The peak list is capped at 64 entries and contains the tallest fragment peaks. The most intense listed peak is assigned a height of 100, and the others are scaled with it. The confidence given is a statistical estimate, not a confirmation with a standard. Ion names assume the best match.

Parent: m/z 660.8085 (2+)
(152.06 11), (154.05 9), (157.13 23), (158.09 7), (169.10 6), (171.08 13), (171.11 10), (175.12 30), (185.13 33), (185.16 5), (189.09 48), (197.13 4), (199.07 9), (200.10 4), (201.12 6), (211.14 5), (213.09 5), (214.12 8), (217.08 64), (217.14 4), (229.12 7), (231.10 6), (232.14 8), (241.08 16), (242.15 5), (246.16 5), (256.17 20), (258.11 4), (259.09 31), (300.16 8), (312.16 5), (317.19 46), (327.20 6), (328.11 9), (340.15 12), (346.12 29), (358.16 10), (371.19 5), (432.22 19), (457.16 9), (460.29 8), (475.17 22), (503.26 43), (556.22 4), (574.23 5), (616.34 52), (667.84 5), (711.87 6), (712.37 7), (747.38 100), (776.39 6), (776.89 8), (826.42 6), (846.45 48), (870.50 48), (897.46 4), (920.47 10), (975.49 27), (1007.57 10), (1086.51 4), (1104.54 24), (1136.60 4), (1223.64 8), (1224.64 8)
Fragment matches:
- y1-NH3, 158.09
- y1, 175.12
- a2, 189.09
- b2-H2O, 199.07
- internal EV-CO, 201.12
- b2, 217.08
- internal EV, 229.12
- internal EE-CO, 231.10
- internal EE-H2O, 241.08
- y2, 246.16
- internal ADA, 258.11
- internal EE, 259.09
- y6-NH3++, 300.16
- y3, 317.19
- b3-H2O, 328.11
- internal EEV-H2O, 340.15
- b3, 346.12
- internal EEV, 358.16
- internal LADA, 371.19
- y4, 432.22
- b4-H2O, 457.16
- b4, 475.17
- y5, 503.26
- b5-H2O, 556.22
- b5, 574.23
- y6, 616.34
- y7, 747.38
- y8, 846.45
- y9, 975.49
- y10-H2O, 1086.51
- y10, 1104.54
Plausible peptides:
1) SEEEVMLADAAR (prob. 99%)
Elemental formula: C53H89N15O22S
Theoretical neutral mass: 1319.6027 Da
Matched intensity: 69%
Cleavages seen: 10 of 11
From protein: Acyl-CoA dehydrogenase, putative (SPO1967, Q5LS03)
Residues: 7-18
Taxon: Ruegeria pomeroyi
Measured neutral mass: 1319.602 Da
Residues whose order the peaks leave open: S1-E2
Probably mixed in: LAAAVEAQSEHPIAEAITR/3 at m/z 659.68, with b2 185.13, b3 256.17, b4 327.20, y4 460.29, y8 870.50, y10 1136.60, y11 1223.64

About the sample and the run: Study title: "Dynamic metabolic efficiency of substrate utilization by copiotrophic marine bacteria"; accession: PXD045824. Species listed for the study: Alteromonas macleodii and Ruegeria pomeroyi DSS-3. Experimental condition: strain: DSS-3; material: cells; medium: glucose + acetate. The sample was digested using trypsin. The instrument in this experiment was Orbitrap Fusion.